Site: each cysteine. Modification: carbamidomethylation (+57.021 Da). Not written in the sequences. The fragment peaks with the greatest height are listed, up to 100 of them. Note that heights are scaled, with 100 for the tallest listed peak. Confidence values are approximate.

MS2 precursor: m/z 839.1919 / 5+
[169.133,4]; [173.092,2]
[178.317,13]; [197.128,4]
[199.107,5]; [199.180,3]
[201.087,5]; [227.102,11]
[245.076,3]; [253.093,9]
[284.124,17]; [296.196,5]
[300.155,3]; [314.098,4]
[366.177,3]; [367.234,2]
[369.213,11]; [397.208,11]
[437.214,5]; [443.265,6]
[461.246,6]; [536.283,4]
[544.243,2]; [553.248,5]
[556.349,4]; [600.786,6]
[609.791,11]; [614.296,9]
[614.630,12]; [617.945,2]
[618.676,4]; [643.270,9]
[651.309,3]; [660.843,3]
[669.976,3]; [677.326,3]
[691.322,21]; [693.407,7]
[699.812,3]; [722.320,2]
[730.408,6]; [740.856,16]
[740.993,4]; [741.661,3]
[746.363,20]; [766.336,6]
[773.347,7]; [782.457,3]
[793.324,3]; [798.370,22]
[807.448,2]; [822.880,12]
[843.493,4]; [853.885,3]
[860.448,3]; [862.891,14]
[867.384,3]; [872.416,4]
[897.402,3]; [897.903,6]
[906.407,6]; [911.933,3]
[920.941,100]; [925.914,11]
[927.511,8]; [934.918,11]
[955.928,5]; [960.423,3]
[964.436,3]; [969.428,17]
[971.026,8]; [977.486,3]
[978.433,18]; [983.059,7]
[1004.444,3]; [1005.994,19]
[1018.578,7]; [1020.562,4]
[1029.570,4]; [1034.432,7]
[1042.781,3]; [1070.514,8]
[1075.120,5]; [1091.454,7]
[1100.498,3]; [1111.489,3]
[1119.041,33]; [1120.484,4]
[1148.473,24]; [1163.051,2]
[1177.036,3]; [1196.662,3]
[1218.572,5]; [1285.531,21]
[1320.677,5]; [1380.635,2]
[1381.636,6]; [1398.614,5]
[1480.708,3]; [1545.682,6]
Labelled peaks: 169.13 int(PV-CO), 197.13 int(PV), 199.11 int(PE-CO), 227.10 int(PE), 245.08 int(DE), 253.09 b2, 284.12 int(PEG), 296.20 int(PVV), 300.16 int(DLA), 366.18 b3, 367.23 int(GLPV), 397.21 int(PEGL), 437.21 b4, 443.27 int(PVVF), 461.25 y4, 536.28 b5, 544.24 b10-H2O^2+, 553.25 b10^2+, 556.35 int(PVVFI), 600.79 b11-H2O^2+, 609.79 b11^2+, 614.30 y18^3+, 614.63 y18^3+ iso1, 643.27 y13^2+, 651.31 b6, 691.32 b12^2+, 693.41 int(PVVFIH), 699.81 y14^2+, 740.86 b13^2+, 746.36 y22^3+, 766.34 b7, 773.35 y15^2+, 793.32 y7, 798.37 b14^2+, 822.88 y16^2+, 853.89 b15-H2O^2+, 862.89 b15^2+, 867.38 b8, 872.42 y17^2+, 897.40 b16-H2O^2+, 897.90 b16-H2O^2+ iso1, 906.41 b16^2+, 911.93 y18-H2O^2+, 920.94 y18^2+, 925.91 b17-H2O^2+, 934.92 b17^2+, 969.43 b18-H2O^2+, 977.49 y19^2+, 978.43 b18^2+, 1004.44 b9, 1005.99 y20^2+, 1034.43 y10, 1070.51 y21^2+, 1091.45 y11, 1119.04 y22^2+, 1148.47 y12, 1218.57 b11, 1285.53 y13, 1381.64 b12, 1398.61 y14, 1480.71 b13, 1545.68 y15
Match: HDLAVDDTHTLYVDESGSPEGLPVVFIHGGPGSGCDAQSR (confidence 0.99)
Mods: only the fixed ones
Formula: C179H271N51O64S
Theoretical neutral mass: 4190.9240 Da
Precursor error: -0.2 ppm
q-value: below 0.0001
Neutral mass: 4190.923 Da
Order not shown by the fragments: H1-D2, P31-S33, G34-D36, A37-R40

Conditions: Immunoprecipitation with anti-THP+EHP antibody; urea denaturation, TCEP reduction, chloroacetamide alkylation, PNGase F deglycosylation, trypsin/LysC or chymotrypsin digestion, C18 cleanup; Orbitrap Fusion Lumos (CID or EThcD) or Exploris 480 with FAIMS. Recorded for this sample: organism: Homo sapiens; method: Orbitrap Fusion Lumos, trypsin digest, EThcD. Proteolysis was carried out with trypsin. Fragmentation was carried out by HCD.